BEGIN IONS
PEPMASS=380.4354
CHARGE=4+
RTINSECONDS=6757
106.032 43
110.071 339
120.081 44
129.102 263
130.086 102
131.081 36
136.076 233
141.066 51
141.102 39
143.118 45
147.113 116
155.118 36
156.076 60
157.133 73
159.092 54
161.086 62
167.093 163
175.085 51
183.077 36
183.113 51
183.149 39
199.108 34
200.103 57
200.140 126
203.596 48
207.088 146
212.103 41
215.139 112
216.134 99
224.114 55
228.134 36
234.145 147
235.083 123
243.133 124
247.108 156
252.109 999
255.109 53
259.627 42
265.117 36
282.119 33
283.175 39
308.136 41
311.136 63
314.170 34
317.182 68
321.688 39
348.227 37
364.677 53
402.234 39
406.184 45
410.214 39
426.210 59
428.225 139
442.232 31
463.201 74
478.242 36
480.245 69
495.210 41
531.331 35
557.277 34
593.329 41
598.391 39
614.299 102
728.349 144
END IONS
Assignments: {"110.071": "imm. H", "129.102": "y1-H2O+", "130.086": "y1-NH3+", "147.113": "y1+", "159.092": "imm. W", "175.085": "b3++", "200.140": "internal NI-CO", "203.596": "b4++", "212.103": "internal NP", "216.134": "y2-H2O+", "224.114": "a2+", "228.134": "internal NI", "234.145": "y2+", "235.083": "b2-NH3+", "252.109": "b2+", "282.119": "internal H(+57.02)S", "364.677": "y5++", "406.184": "b4+", "410.214": "y3-H2O+", "428.225": "y3+", "463.201": "b5+", "478.242": "y7++", "495.210": "internal NWH(+57.02)", "557.277": "y9++", "614.299": "y4+", "728.349": "y5+"}
Best hit: HNPGGTNINWH(+57.02)SK, 0.90
Modifications: carbamidomethylation on H11
Theoretical neutral mass: 1517.7124 Da
Error: +0.1 ppm
Share of listed intensity explained: 58%
Bond coverage: 10 of 12
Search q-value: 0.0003
Observed mass: 1517.712 Da

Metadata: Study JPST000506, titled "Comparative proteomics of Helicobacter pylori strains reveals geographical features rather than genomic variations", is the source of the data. The sample: organism: Helicobacter pylori. Digestion of the proteins employed trypsin.